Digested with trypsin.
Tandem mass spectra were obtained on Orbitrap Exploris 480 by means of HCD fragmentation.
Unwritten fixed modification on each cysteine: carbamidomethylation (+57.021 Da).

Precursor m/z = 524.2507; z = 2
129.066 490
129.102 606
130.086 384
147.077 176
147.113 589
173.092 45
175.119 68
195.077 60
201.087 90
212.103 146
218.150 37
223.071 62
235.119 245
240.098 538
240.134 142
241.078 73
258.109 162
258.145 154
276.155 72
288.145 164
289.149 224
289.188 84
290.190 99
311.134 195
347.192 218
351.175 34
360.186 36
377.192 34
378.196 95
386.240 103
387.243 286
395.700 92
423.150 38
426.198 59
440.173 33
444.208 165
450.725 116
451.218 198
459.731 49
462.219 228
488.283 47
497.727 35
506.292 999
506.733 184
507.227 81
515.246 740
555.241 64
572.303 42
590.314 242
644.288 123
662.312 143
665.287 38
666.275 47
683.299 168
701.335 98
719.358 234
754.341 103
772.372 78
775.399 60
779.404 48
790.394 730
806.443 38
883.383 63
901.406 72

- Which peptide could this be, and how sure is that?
  1. EQAEKDAEK 99%

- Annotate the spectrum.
  parent-18^2	515.246
y7	790.394
y1-18	129.102
y1	147.113
b2-18	240.098
y1-17	130.086
y5	590.314
y6	719.358
y4	462.219
y3	347.192
y8-17^2	451.218
b3-18	311.134
b6-18	683.299
y4-18	444.208
b2	258.109
y2-18	258.145
y8-18^2	450.725
b7-18	754.341
y7^2	395.700
int(AE)	201.087
y2	276.155
b8-18	883.383
y8^2	459.731
int(AE-28)	173.092
y5-18	572.303
y6^2	360.186
y6-18^2	351.175
b4-18	440.173

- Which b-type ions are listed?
  b2.

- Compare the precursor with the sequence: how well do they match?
  The expected m/z is 524.2513, making the error -1.1 ppm.

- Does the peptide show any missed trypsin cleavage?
  Uncut after K5; total 1.

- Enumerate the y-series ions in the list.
  y1, y2, y3, y4, y5, y6, y7 and y8.